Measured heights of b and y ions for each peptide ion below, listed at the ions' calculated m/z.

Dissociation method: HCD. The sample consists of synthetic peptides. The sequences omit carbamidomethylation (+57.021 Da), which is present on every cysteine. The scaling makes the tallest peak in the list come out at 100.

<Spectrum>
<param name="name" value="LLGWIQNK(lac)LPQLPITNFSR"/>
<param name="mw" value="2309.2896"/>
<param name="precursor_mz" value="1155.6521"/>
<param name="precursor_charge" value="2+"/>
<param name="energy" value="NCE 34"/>
<mz>175.12 227.18 262.15 284.20 409.22 470.28 523.26 583.36 624.31 711.42 737.39 825.46 834.45 947.53 1025.58 1075.59 1138.66 1172.64 1285.73 1485.84 1599.89 1727.94 1841.03</mz>
<intensity>8 5 4 5 2 9 4 3 5 1 4 2 30 6 5 3 1 100 22 8 8 9 2</intensity>
<annotation>"y1" "b2" "y2" "b3" "y3" "b4" "y4" "b5" "y5" "b6" "y6" "b7" "y7" "y8" "b8" "y9" "b9" "y10" "y11" "y12" "y13" "y14" "y15"</annotation>
</Spectrum>

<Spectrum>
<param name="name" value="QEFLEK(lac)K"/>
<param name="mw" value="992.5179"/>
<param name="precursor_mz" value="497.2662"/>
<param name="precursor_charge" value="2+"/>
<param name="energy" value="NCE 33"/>
<mz>147.11 258.11 295.18 347.23 476.27 518.26 589.36 736.42 865.47</mz>
<intensity>70 19 3 60 100 3 63 97 4</intensity>
<annotation>"y1" "b2" "y4^2+" "y2" "y3" "b4" "y4" "y5" "y6"</annotation>
</Spectrum>

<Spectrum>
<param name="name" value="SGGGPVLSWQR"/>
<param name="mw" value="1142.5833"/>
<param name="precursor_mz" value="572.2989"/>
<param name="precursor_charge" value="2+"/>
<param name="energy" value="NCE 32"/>
<mz>145.06 175.12 202.08 259.10 303.18 356.16 443.25 455.22 471.76 489.26 568.31 576.29 689.37 788.44 841.42 885.49 942.52 969.48 999.54 1056.56</mz>
<intensity>12 20 7 12 9 4 37 15 3 19 2 100 96 18 1 52 9 1 8 2</intensity>
<annotation>"b2" "y1" "b3" "b4" "y2" "b5" "y7^2+" "b6" "y8^2+" "y3" "b7" "y4" "y5" "y6" "b9" "y7" "y8" "b10" "y9" "y10"</annotation>
</Spectrum>